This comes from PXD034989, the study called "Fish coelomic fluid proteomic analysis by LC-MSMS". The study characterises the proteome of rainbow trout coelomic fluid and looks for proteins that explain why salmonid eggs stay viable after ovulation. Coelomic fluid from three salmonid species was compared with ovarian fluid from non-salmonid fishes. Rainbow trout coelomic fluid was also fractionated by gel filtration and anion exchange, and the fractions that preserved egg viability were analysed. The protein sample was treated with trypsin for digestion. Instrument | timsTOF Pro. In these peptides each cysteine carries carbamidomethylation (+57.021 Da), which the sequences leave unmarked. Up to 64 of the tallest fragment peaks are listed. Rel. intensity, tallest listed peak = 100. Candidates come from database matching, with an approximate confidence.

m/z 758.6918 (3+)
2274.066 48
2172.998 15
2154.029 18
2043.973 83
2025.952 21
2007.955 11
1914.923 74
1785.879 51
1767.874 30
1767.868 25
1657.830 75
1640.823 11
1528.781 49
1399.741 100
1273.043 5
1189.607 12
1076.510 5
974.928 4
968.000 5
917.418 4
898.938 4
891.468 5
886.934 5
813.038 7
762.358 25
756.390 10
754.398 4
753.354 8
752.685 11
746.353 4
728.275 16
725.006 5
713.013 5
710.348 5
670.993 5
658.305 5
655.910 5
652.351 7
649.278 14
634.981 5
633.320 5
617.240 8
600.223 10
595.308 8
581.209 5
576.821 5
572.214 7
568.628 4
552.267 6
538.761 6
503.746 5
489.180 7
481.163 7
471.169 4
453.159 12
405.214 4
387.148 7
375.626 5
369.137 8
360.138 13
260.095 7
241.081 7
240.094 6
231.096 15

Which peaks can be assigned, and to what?
649.278 (y5) | 762.358 (y6 +L) | 1076.510 (y9 +ADK) | 538.761 (y9(2+)) | 1189.607 (y10 +I) | 595.308 (y10(2+)) | 1399.741 (y12 +PL) | 1528.781 (y13 +E) | 1657.830 (y14 +E) | 1785.879 (y15 +Q) | 1914.923 (y16 +E) | 2043.973 (y17 +E) | 2172.998 (y18 +E) | 725.006 (y18(3+)) | 231.096 (b2 +TE) | 360.138 (b3 +E) | 489.180 (b4 +E) | 617.240 (b5 +Q) | 756.390 (y13-NH3(2+)) | 1640.823 (y14-NH3) | 1767.874 (y15-H2O) | 2025.952 (y17-H2O) | 471.169 (b4-H2O) | 600.223 (b5-NH3) | 728.275 (b6-H2O) | 752.685 (precursor-H2O(3+)) | 2274.066 (precursor) | 369.137 (internal-EEQ-H2O) | 387.148 (internal-EEQ)

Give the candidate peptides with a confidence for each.
#1 TEEEQEEPLIADKLTEDER - secure